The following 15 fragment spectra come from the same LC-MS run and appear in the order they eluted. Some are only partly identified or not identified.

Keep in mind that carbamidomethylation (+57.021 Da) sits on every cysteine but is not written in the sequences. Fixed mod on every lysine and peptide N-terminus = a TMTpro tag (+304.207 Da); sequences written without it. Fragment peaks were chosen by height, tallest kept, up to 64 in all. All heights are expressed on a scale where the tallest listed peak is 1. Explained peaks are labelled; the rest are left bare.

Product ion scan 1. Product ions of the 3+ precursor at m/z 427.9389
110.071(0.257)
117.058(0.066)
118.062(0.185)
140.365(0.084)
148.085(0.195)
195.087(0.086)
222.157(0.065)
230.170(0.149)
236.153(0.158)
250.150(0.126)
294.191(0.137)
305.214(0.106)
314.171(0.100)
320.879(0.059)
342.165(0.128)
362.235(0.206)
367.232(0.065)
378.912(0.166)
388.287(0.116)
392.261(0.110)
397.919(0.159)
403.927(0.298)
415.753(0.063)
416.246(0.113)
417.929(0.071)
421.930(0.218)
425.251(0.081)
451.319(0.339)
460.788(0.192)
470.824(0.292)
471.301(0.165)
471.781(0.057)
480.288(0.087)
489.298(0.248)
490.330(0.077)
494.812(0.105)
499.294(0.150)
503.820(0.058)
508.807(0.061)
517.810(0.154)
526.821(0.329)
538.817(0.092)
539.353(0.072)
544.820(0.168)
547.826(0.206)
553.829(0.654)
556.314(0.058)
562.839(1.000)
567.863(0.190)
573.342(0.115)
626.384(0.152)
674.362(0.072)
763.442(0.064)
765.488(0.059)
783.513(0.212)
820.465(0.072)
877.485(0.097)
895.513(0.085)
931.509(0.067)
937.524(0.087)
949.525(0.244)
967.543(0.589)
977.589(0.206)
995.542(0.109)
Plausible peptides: no peptide assigned

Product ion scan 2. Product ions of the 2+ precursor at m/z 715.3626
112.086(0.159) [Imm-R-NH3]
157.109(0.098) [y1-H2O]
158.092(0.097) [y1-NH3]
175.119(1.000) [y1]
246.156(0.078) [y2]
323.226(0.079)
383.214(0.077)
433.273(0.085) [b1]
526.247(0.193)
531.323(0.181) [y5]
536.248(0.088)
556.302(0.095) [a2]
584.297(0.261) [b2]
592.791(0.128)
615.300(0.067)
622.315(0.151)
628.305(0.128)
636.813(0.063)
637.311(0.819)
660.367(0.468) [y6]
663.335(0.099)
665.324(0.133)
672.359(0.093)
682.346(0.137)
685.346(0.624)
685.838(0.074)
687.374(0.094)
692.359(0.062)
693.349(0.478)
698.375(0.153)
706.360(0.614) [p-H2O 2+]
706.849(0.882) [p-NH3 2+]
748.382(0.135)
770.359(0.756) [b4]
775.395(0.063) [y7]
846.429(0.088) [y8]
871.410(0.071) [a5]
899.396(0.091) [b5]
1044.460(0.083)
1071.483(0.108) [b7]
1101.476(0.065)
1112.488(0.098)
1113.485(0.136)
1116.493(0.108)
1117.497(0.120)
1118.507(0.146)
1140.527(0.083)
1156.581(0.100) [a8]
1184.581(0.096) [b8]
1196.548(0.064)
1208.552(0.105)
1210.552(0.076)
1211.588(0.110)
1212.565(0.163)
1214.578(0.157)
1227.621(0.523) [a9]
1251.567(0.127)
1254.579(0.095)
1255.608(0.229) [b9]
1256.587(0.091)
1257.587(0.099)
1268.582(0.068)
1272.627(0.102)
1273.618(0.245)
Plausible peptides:
  QEADEATLAR, carrying a sodium ion in place of a proton (+21.982 Da) at an undetermined site (confidence 0.90)
Protein's organism: Homo sapiens

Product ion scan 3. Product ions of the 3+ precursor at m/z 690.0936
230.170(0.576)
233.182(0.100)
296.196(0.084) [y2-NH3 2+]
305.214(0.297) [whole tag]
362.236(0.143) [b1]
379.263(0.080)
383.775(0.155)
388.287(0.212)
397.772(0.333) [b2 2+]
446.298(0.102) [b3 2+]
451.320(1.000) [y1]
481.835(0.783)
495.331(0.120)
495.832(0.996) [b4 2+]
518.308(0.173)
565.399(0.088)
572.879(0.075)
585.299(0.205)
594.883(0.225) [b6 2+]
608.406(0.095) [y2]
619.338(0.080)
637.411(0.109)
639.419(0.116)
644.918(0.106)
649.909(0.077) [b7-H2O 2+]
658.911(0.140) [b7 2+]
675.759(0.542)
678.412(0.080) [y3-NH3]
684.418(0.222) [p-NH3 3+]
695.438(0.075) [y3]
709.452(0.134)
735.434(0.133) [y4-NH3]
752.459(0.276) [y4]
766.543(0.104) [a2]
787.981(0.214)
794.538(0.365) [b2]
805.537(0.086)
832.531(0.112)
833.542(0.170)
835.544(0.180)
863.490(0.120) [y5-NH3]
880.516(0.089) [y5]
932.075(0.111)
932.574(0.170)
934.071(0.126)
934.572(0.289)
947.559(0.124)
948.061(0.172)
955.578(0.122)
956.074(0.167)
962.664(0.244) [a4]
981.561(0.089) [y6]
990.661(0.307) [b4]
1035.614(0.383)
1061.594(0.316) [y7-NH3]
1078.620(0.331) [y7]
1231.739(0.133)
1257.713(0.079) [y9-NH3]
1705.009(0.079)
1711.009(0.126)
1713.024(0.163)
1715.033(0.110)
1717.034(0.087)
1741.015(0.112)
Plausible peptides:
  GKPVPTQGSR[Deamidated]K (confidence 0.90)
PTMs: citrullination on R10 | Protein's organism: Homo sapiens

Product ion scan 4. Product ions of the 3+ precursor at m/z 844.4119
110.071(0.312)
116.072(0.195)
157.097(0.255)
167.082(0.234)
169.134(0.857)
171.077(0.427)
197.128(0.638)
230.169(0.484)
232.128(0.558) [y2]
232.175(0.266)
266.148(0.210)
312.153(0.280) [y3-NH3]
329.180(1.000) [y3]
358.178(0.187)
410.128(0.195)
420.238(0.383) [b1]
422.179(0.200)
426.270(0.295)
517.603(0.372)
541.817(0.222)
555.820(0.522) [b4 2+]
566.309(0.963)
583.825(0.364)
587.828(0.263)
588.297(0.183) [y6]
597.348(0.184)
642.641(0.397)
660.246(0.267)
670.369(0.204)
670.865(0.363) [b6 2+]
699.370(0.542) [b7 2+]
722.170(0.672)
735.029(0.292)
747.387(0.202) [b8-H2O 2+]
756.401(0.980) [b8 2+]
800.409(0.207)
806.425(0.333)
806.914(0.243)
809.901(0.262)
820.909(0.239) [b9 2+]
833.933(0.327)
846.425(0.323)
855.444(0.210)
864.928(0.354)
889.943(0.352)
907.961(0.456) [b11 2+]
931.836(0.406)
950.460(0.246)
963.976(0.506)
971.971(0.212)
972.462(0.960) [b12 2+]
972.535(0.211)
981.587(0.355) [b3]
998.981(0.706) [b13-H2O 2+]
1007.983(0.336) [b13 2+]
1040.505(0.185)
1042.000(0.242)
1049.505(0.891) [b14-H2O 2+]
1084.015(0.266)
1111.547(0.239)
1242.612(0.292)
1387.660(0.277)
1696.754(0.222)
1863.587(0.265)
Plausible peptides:
  DKEETEGNESSEATSPVN (confidence 0.99)
PTMs: only the fixed ones | Protein's organism: Homo sapiens

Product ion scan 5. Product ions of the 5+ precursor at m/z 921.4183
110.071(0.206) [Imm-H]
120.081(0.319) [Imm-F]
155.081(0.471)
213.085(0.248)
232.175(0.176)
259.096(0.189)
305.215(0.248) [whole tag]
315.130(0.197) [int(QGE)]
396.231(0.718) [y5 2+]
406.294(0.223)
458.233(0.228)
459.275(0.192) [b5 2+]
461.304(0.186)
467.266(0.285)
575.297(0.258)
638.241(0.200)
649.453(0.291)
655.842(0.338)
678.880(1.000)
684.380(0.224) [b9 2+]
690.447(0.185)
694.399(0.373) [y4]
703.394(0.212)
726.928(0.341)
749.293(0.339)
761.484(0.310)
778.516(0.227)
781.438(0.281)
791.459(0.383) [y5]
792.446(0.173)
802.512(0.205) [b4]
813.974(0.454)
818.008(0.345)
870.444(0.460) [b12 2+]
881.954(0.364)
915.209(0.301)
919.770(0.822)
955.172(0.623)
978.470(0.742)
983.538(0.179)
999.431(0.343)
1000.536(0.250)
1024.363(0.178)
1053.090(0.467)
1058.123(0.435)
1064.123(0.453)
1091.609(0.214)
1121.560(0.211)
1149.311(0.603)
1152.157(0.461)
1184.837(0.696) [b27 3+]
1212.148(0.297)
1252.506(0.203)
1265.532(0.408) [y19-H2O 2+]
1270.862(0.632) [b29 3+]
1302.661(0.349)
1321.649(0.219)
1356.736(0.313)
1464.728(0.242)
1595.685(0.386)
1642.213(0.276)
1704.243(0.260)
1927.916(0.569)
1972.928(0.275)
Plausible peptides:
  LLRDDEAHLQEDQGEEECFHDCSASFEEEPGADK via the M+2 peak (confidence 0.60)

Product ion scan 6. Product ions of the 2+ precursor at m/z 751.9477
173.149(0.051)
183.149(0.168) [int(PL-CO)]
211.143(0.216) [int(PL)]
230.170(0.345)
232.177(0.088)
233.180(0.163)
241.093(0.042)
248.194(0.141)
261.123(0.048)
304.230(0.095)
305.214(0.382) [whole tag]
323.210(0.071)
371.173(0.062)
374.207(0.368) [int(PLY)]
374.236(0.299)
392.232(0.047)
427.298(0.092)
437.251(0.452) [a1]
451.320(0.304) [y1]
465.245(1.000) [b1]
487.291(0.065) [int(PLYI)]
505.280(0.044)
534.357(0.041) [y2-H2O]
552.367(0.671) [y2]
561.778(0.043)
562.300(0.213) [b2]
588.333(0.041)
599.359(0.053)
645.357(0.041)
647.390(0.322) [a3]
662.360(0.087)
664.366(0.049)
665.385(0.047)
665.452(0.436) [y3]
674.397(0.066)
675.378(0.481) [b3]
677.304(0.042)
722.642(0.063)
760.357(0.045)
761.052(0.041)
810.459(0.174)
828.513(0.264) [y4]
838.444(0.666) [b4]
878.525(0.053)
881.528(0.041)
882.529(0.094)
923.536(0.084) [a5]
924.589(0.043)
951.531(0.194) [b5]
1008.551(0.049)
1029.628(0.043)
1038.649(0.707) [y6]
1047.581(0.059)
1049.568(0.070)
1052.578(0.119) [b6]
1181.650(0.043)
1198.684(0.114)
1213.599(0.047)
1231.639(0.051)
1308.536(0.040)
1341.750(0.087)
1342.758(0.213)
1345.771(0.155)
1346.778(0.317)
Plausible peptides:
  CPLYITK (confidence 0.99)
PTMs: only the fixed ones | Protein's organism: Homo sapiens

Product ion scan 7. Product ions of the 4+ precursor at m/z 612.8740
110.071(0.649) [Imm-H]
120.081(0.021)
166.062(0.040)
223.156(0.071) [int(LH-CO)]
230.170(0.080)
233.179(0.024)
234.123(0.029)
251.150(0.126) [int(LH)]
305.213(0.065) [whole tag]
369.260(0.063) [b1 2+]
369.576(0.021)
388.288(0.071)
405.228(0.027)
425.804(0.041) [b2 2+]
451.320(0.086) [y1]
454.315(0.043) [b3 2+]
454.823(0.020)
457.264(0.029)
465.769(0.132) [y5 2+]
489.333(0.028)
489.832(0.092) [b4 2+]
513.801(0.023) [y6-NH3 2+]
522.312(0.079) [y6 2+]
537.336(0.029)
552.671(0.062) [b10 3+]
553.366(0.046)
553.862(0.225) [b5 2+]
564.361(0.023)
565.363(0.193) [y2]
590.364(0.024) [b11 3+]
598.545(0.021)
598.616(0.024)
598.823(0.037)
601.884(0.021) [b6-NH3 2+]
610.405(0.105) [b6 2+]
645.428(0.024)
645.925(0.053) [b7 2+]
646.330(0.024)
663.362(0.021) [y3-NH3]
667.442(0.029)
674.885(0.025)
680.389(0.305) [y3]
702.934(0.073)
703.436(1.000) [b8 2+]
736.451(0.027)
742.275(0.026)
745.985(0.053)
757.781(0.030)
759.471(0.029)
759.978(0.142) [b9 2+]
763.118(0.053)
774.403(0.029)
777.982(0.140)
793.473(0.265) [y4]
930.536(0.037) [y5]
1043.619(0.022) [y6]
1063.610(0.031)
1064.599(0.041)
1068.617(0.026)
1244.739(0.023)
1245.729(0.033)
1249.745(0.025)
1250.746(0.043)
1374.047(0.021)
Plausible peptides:
  KLGAQLADLHLDNK (confidence 0.99)
PTMs: only the fixed ones | Protein's organism: Homo sapiens

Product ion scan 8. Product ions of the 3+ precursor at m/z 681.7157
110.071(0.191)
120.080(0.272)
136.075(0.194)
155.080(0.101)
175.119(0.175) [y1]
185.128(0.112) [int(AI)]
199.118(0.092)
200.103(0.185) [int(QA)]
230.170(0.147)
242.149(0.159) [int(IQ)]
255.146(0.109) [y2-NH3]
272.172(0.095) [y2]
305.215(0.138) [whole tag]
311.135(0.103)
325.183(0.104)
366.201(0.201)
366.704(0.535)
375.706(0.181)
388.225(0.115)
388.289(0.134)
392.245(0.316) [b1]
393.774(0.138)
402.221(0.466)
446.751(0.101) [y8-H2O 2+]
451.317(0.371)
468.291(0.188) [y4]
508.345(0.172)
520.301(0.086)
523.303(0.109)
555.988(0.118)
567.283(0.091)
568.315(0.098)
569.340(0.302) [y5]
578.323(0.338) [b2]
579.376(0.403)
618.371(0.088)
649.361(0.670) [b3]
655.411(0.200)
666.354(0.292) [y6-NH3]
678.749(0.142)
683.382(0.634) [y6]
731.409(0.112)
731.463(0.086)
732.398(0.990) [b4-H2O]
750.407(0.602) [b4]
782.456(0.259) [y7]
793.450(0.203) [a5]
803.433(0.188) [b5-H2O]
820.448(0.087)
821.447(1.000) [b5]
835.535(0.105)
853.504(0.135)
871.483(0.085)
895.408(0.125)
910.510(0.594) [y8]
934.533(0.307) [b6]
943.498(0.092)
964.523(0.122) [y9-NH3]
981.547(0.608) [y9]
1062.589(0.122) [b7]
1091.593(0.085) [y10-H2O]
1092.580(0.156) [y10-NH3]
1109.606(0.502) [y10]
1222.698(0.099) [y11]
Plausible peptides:
  SWATAIQAQVNTLT[Dehydrated]PR (confidence 0.80)
  SWATAIQAQVNT[Dehydrated]LTPR (confidence 0.05)
Protein's organism: Homo sapiens

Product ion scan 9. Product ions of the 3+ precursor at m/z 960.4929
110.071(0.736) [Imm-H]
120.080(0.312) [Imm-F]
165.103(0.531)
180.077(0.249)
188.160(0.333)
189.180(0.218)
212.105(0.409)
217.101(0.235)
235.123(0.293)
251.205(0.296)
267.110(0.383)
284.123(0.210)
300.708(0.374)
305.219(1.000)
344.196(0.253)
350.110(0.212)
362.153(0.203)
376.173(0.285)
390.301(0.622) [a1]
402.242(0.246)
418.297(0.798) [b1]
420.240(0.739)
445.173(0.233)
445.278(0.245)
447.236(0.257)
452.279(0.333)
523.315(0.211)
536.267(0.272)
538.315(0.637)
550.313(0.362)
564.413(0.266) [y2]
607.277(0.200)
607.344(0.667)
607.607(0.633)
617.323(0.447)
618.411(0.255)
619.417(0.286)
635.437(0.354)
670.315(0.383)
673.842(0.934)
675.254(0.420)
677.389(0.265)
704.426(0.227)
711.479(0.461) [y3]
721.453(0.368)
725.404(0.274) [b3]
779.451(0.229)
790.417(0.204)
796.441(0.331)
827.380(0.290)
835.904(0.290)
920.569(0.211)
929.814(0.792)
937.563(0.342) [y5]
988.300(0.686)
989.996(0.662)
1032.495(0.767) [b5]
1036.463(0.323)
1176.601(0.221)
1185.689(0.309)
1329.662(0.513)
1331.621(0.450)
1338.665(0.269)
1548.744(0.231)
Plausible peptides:
  LFCCFPNSM[Oxidation]VVEHPEFLK via the M+1 peak (confidence 0.40)

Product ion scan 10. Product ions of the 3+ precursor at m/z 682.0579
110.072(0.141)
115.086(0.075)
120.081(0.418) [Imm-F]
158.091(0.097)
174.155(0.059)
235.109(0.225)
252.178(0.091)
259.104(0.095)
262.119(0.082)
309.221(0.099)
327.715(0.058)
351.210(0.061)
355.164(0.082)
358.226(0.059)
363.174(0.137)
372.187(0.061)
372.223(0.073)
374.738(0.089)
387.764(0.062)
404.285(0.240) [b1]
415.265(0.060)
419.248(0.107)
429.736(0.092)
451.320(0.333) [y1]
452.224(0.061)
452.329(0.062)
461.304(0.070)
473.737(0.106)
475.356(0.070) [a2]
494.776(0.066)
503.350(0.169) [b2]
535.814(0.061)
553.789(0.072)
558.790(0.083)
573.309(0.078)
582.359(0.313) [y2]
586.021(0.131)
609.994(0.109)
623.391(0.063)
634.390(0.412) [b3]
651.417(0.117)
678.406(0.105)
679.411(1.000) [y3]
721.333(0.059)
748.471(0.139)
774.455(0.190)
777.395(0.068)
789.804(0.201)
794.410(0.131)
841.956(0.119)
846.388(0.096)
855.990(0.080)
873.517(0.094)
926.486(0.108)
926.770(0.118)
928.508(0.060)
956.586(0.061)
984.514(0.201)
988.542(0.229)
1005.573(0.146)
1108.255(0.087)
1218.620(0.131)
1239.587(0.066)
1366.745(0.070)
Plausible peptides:
  VVMRVDFN[Deamidated]VPMK (confidence 0.90)
PTMs: deamidation on N8 | Protein's organism: Homo sapiens

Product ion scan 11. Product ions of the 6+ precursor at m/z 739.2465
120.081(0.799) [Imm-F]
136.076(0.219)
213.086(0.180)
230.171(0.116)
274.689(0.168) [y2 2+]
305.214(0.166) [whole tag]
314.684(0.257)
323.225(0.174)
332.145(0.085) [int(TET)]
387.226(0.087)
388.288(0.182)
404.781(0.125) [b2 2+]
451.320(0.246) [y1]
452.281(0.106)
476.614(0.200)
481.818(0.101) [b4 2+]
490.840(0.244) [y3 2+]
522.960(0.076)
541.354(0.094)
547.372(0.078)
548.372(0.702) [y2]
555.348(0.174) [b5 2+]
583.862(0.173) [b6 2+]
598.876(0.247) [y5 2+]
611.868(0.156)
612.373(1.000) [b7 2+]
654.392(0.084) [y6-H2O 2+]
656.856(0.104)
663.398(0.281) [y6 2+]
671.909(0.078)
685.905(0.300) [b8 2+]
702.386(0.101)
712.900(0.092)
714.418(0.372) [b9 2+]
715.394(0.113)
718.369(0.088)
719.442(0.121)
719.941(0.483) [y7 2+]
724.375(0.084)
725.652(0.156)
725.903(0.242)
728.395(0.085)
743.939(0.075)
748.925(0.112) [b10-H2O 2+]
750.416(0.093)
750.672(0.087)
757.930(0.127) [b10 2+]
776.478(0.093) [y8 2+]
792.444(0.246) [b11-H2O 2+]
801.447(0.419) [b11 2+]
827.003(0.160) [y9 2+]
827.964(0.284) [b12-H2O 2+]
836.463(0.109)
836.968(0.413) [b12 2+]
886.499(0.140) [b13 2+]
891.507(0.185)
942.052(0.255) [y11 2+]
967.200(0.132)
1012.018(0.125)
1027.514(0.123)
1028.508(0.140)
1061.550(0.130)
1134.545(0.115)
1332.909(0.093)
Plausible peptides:
  KAPGFGGFGSSAVSGGSTAAMITETIIETDKPK via the M+1 peak (confidence 0.99)
PTMs: only the fixed ones | Protein's organism: Homo sapiens

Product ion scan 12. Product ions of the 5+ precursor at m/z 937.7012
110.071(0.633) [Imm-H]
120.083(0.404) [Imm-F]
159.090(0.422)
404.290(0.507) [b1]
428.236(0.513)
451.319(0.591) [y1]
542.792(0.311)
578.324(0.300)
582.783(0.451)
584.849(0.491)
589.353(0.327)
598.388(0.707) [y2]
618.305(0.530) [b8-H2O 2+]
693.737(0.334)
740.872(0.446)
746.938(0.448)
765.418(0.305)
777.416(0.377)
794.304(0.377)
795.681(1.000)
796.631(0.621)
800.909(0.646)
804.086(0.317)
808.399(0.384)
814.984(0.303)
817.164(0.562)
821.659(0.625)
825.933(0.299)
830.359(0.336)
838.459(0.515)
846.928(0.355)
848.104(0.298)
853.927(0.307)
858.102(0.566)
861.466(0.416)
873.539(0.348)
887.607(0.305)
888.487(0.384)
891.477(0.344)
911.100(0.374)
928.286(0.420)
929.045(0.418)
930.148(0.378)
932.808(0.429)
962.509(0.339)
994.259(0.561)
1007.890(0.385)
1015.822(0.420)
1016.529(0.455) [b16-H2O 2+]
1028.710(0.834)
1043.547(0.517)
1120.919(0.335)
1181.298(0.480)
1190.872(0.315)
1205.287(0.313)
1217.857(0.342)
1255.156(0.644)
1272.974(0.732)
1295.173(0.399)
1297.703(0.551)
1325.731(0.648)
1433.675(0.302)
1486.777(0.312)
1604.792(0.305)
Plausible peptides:
  VMDRP[Oxidation]GNYVEPTIVTGLGHDASIAHTETFAPILYVFK via the M+1 peak (confidence 0.30)
  VM[Oxidation]DRPGNYVEPTIVTGLGHDASIAHTETFAPILYVFK via the M+1 peak (confidence 0.20)

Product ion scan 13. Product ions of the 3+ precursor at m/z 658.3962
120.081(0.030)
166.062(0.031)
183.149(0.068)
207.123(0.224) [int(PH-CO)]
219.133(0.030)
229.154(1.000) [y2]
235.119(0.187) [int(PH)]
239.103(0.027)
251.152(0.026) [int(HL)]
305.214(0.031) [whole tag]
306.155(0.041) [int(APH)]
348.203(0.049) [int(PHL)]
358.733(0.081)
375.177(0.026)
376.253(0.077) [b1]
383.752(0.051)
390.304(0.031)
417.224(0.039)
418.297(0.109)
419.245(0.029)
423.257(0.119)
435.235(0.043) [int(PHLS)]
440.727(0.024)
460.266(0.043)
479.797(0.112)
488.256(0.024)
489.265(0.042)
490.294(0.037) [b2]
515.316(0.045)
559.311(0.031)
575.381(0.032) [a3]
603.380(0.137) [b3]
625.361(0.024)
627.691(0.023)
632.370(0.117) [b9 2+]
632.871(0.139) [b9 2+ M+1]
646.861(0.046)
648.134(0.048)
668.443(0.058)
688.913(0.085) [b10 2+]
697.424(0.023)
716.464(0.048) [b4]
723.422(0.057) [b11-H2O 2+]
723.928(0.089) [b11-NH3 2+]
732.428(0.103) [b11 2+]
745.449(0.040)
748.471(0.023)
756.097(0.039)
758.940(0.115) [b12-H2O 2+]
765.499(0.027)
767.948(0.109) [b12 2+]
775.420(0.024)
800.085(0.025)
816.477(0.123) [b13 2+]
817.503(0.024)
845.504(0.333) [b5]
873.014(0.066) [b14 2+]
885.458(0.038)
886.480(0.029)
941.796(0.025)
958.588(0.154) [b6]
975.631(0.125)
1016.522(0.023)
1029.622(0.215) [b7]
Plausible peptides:
  ANLLEIAPHLSAPLPI (confidence 0.99)
PTMs: only the fixed ones | Protein's organism: Homo sapiens

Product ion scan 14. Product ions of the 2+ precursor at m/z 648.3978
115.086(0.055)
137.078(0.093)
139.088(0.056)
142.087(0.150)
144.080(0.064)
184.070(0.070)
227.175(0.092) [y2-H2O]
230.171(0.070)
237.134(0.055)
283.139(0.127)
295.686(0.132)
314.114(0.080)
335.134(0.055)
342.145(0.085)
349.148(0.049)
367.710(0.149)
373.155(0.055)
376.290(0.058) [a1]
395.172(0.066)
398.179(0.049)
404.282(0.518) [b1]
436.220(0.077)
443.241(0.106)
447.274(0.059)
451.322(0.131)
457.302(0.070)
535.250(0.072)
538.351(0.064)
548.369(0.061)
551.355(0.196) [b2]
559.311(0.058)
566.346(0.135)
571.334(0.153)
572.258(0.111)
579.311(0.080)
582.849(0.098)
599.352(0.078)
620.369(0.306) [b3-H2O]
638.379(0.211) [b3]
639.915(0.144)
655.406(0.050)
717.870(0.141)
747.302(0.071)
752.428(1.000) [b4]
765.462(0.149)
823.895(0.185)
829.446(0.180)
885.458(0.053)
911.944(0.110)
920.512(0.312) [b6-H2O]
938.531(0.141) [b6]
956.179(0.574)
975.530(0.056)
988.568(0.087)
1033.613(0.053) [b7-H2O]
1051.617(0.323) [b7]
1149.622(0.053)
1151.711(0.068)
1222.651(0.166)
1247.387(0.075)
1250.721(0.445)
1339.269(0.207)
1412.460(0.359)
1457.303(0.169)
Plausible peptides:
  VFSNVSIIL (confidence 0.98)
PTMs: only the fixed ones | Protein's organism: Homo sapiens

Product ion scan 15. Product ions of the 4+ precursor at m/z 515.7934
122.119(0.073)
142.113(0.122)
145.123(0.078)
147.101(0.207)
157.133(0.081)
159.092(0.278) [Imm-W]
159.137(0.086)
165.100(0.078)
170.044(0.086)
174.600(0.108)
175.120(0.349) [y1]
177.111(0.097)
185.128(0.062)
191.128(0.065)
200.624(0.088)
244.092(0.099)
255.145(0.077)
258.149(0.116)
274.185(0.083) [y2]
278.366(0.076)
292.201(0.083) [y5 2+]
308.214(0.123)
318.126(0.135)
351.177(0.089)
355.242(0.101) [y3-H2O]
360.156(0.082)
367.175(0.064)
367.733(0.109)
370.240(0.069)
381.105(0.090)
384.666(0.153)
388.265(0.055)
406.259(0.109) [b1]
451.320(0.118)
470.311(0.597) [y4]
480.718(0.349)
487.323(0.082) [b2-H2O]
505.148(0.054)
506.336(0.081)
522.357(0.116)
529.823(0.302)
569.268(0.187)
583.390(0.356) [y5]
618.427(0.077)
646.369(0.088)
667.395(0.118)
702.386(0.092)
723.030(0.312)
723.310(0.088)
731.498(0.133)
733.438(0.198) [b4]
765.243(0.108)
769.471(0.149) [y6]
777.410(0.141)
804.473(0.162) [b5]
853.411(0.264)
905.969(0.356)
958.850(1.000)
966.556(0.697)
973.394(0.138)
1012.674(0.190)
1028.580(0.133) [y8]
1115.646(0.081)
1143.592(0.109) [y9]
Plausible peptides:
  TVLDAIDQMWLPVVR (confidence 0.99)
PTMs: only the fixed ones

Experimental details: The specimen is from Homo sapiens. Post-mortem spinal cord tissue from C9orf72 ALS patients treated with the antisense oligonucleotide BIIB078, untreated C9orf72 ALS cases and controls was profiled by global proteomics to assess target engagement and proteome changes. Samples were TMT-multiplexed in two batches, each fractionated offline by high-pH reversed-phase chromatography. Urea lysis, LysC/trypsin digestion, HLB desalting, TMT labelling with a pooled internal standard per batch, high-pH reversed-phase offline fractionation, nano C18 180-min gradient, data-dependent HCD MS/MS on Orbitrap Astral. The protein sample was treated with trypsin for digestion. Note that the data were acquired on Orbitrap Astral with HCD fragmentation.